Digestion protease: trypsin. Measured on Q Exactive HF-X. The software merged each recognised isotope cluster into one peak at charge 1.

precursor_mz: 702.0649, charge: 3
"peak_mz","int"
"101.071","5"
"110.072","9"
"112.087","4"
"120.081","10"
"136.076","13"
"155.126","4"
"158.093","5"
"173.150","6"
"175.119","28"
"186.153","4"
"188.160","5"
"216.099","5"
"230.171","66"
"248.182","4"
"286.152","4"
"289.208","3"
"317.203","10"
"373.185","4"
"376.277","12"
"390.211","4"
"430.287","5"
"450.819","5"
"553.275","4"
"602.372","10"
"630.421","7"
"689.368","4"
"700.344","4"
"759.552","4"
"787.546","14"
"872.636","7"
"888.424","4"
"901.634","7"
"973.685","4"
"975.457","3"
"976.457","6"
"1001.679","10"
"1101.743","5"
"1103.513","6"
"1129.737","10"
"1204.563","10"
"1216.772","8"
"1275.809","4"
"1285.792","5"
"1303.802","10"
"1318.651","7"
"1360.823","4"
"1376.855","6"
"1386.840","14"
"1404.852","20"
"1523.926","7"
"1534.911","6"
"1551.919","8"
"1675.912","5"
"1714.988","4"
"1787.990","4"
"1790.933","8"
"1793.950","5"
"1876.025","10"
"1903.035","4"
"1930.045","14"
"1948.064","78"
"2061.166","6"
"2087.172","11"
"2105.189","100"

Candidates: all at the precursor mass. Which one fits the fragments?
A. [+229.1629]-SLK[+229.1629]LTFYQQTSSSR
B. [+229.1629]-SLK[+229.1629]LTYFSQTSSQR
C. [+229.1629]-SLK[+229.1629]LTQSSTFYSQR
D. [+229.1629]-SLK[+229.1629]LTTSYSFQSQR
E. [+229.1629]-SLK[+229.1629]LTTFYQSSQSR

The answer is [+229.1629]-SLK[+229.1629]LTQSSTFYSQR, option C.

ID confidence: high
Annotation: 101.071 is Imm-Q | 112.087 is Imm-R-NH3 | 120.081 is Imm-F | 136.076 is Imm-Y | 158.093 is y1-NH3 | 175.119 is y1 | 230.171 is tag ion | 286.152 is y2-NH3 | 289.208 is a1 | 317.203 is b1 | 373.185 is y3-NH3 | 390.211 is y3 | 430.287 is b2 | 450.819 is b4 2+ | 553.275 is y4 | 700.344 is y5 | 759.552 is a3 | 787.546 is b3 | 888.424 is y7 | 973.685 is a5 | 975.457 is y8 | 1001.679 is b5 | 1101.743 is a6 | 1103.513 is y9 | 1129.737 is b6 | 1204.563 is y10 | 1216.772 is b7 | 1275.809 is a8 | 1285.792 is b8-H2O | 1303.802 is b8 | 1376.855 is a9 | 1386.840 is b9-H2O | 1404.852 is b9 | 1523.926 is a10 | 1551.919 is b10 | 1714.988 is b11 | 1787.990 is y13